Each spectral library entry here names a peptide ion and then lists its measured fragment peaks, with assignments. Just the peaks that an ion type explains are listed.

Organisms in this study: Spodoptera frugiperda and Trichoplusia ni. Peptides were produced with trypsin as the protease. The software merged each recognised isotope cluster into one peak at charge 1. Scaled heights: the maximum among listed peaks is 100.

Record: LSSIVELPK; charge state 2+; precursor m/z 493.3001
129.102/38 "y1-H2O"
130.086/23 "y1-NH3"
147.113/37 "y1"
173.128/96 "a2"
183.113/21 "b2-H2O"
201.123/57 "b2"
226.155/18 "y2-H2O"
244.165/100 "y2"
270.145/25 "b3-H2O"
288.155/8 "b3"
300.191/12 "internal-SIV"
342.202/15 "internal-IVE"
357.249/24 "y3"
429.235/22 "internal-SIVE"
486.292/17 "y4"
585.361/36 "y5"
698.447/8 "y6"
785.476/22 "y7"
872.504/19 "y8"
Est. probability: 99%

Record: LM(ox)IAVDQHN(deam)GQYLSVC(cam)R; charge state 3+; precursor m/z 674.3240
110.072/100 "H immonium"
136.076/53 "Y immonium"
175.119/51 "y1"
197.128/38 "b2-CH4SO"
233.131/20 "a2"
261.128/92 "b2"
335.148/15 "y2"
521.250/42 "y4"
617.785/22 "y10++"
634.334/34 "y5"
780.344/21 "y13-NH3++"
797.400/32 "y6"
982.479/63 "y8"
1097.504/67 "y9"
1477.649/16 "y12"
1760.840/15 "y15"
Est. probability: 99%

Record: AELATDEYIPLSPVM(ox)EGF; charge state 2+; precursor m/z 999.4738
120.081/21 "F immonium"
136.076/17 "Y immonium"
166.086/25 "y1"
173.092/11 "a2"
201.087/37 "b2"
266.150/11 "internal-SPV-H2O"
280.166/16 "internal-PLS-H2O"
284.161/18 "internal-SPV"
298.176/30 "internal-PLS"
314.171/48 "b3"
334.107/15 "internal-M(ox)EG"
344.164/66 "internal-PVM(ox)"
346.123/16 "internal-TDE"
385.210/15 "b4"
408.141/21 "internal-DEY"
417.162/12 "internal-ATDE"
473.208/32 "internal-PVM(ox)E"
494.298/21 "internal-PLSPV"
499.186/39 "y4"
509.187/11 "internal-TDEY"
631.311/54 "y6-CH4SO"
695.304/100 "y6"
712.312/13 "b7-H2O"
730.326/15 "b7"
782.337/42 "y7"
875.379/15 "b8-H2O"
893.386/10 "b8"
928.479/40 "y9-CH4SO"
974.463/10 "y9-H2O"
992.477/89 "y9"
Est. probability: 99%

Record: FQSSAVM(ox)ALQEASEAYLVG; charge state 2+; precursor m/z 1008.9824
120.081/57 "F immonium"
136.076/100 "Y immonium"
175.106/9 "y2"
270.109/13 "internal-EAS-H2O"
276.134/36 "b2"
288.119/28 "internal-EAS"
329.145/17 "internal-QEA"
332.163/7 "internal-M(ox)AL"
348.193/8 "internal-AYL"
359.157/9 "internal-ASEA"
363.163/11 "b3"
432.191/8 "b4-H2O"
442.233/9 "internal-ALQE"
450.202/12 "b4"
620.303/19 "b6"
767.338/10 "b7"
838.379/18 "b8"
933.443/20 "b9-H2O"
951.455/38 "b9"
1079.521/16 "b10"
1208.561/66 "b11"
1279.605/16 "b12"
1348.623/12 "b13-H2O"
Est. probability: 99%

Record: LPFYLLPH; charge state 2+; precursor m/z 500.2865
110.072/20 "H immonium"
120.081/36 "F immonium"
136.076/7 "Y immonium"
156.077/37 "y1"
183.149/16 "a2"
211.144/13 "b2"
217.134/34 "internal-PF-CO"
235.119/38 "y2-H2O"
245.129/20 "internal-PF"
249.159/2 "internal-YL-CO"
253.130/100 "y2"
277.155/3 "internal-YL"
283.143/6 "internal-FY-CO"
311.139/10 "internal-FY"
358.213/2 "b3"
366.214/8 "y3"
408.191/15 "internal-PFY"
424.222/8 "internal-FYL"
479.297/4 "y4"
493.280/5 "a4"
521.276/12 "b4"
606.368/3 "a5"
634.359/5 "b5"
642.361/10 "y5"
789.426/5 "y6"
886.483/8 "y7"
Est. probability: 99%